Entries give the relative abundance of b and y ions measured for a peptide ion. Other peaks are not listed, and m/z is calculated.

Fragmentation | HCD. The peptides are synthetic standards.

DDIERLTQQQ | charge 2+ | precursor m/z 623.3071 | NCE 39
147.0764 [1000] (y1)
231.0612 [370] (b2)
275.1350 [140] (y2)
344.1452 [170] (b3)
403.1936 [30] (y3)
422.2140 [20] (b7^2)
473.1878 [100] (b4)
504.2412 [10] (y4)
629.2889 [680] (b5)
742.3730 [190] (b6)
773.4265 [180] (y6)
843.4207 [310] (b7)
902.4690 [280] (y7)
971.4792 [440] (b8)
1015.5531 [70] (y8)
1099.5378 [130] (b9)

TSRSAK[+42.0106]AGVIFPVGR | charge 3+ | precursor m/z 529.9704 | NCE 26
175.1190 [20] (y1)
214.6344 [160] (y4^2)
232.1404 [10] (y2)
288.1686 [140] (y5^2)
331.2088 [40] (y3)
337.1850 [80] (b6^2)
344.7107 [30] (y6^2)
372.7036 [70] (b7^2)
401.2143 [290] (b8^2)
428.2616 [920] (y4)
450.7485 [370] (b9^2)
507.2906 [110] (b10^2)
575.3300 [1000] (y5)
673.3628 [130] (b6)
688.4141 [780] (y6)
744.3999 [160] (b7)
787.4825 [80] (y7)
801.4213 [500] (b8)
844.5040 [150] (y8)
900.4897 [700] (b9)
915.5411 [60] (y9)
1013.5738 [220] (b10)
1160.6422 [40] (b11)

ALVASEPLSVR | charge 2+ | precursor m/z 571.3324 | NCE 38
175.1190 [140] (y1)
185.1284 [580] (b2)
274.1874 [30] (y2)
284.1969 [230] (b3)
286.1818 [50] (y5^2)
355.2340 [20] (b4)
361.2194 [50] (y3)
474.3035 [30] (y4)
571.3562 [1000] (y5)
700.3988 [140] (y6)
787.4308 [520] (y7)
858.4680 [690] (y8)
957.5364 [280] (y9)

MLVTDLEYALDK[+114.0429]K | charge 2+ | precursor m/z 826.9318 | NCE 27
147.1128 [160] (y1)
245.1318 [1000] (b2)
344.2002 [220] (b3)
389.2507 [330] (y2)
445.2479 [80] (b4)
504.2776 [240] (y3)
560.2748 [160] (b5)
617.3617 [230] (y4)
655.3353 [190] (y10^2)
688.3988 [390] (y5)
704.8696 [290] (y11^2)
802.4015 [120] (b7)
851.4622 [530] (y6)
980.5048 [560] (y7)
1036.5020 [130] (b9)
1093.5887 [320] (y8)
1149.5861 [100] (b10)
1208.6157 [390] (y9)
1309.6635 [970] (y10)
1408.7318 [380] (y11)

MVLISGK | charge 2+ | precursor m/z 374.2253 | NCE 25
147.1128 [40] (y1)
204.1343 [70] (y2)
231.1162 [300] (b2)
291.1663 [370] (y3)
344.2002 [40] (b3)
404.2504 [230] (y4)
517.3344 [1000] (y5)
616.4028 [360] (y6)

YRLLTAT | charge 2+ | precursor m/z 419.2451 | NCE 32
120.0655 [1000] (y1)
191.1026 [210] (y2)
320.1717 [200] (b2)
433.2558 [180] (b3)
546.3398 [360] (b4)
647.3875 [530] (b5)
718.4246 [280] (b6)